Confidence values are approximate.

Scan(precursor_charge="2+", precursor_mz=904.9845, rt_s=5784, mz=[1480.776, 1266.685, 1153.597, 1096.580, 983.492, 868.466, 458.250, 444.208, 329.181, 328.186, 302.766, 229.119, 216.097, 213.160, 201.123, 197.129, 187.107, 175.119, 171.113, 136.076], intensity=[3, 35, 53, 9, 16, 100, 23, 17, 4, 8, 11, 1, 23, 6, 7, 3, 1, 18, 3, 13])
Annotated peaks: 171.113 (int. LG); 175.119 (y1); 201.123 (int. LD-CO); 213.160 (int. VL); 216.097 (b2); 229.119 (int. LD); 328.186 (int. LDV); 329.181 (b3); 444.208 (b4); 458.250 (y3); 868.466 (y7); 983.492 (y8); 1096.580 (y9); 1153.597 (y10); 1266.685 (y11); 1480.776 (y13)
Proposed sequence: SQLDVLGLDPLAEPWR
Reliability: confident
Formula: C82H129N21O25; Monoisotopic mass: 1807.9468 Da; Mass error: +4.2 ppm

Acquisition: Digestion of the proteins employed trypsin. Run on Q Exactive.